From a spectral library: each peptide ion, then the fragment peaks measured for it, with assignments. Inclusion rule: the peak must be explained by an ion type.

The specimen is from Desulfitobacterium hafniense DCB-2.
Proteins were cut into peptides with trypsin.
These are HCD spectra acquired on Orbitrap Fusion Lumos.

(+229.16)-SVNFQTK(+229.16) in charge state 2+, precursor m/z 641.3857
120.081 5 immonium F
214.120 4 internal-VN
230.171 100 cleaved tag
289.209 20 a1
317.204 47 b1
376.278 25 y1
388.278 17 a2
416.273 22 b2
477.327 23 y2
502.322 9 a3
530.317 40 b3
588.360 6 y3-NH3
605.386 14 y3
632.874 5 prec-NH3²⁺
649.391 20 a4
677.386 17 b4
752.454 14 y4
777.450 10 a5
805.445 21 b5
866.498 17 y5
906.493 8 b6
965.567 8 y6
Conf.: high

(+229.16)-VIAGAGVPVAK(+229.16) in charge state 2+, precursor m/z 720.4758
169.134 6 internal-VP-CO
197.129 4 internal-VP
230.171 100 cleaved tag
301.245 37 a1
329.241 53 b1
376.278 22 y1
414.330 6 a2
442.326 31 b2
447.316 27 y2
513.363 18 b3
546.385 4 y3
570.385 16 b4
613.427 4 a5
641.422 16 b5
643.438 83 y4
698.444 49 b6
742.508 4 y5
769.518 12 a7
797.513 29 b7
799.529 10 y6
870.566 4 y7
927.587 11 y8
993.635 3 b9
998.625 12 y9
1111.709 7 y10
Conf.: high

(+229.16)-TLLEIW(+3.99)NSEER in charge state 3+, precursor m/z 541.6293
102.056 9 immonium E
175.120 19 y1
230.172 52 cleaved tag
304.164 21 y2
331.221 21 b1
416.311 9 a2
433.207 7 y3
444.306 58 b2
520.240 20 y4
529.396 8 a3
557.391 53 b3
617.258 13 y5-NH3
634.284 45 y5
658.439 16 a4
686.434 100 b4
799.520 7 b5
807.334 15 y6-NH3
824.360 24 y6
937.444 5 y7
Conf.: fairly high

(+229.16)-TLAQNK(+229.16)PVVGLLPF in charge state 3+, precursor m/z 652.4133
230.172 33 cleaved tag
263.141 100 y2
331.220 11 b1
444.305 10 b2
515.344 8 b3
557.857 33 b6²⁺
558.358 38 b6²⁺ 13C
643.402 7 b4
655.917 26 b8²⁺
705.452 20 b9²⁺
733.962 64 b10²⁺
734.464 70 b10²⁺ 13C
757.447 7 b5
790.509 15 b11²⁺
Conf.: high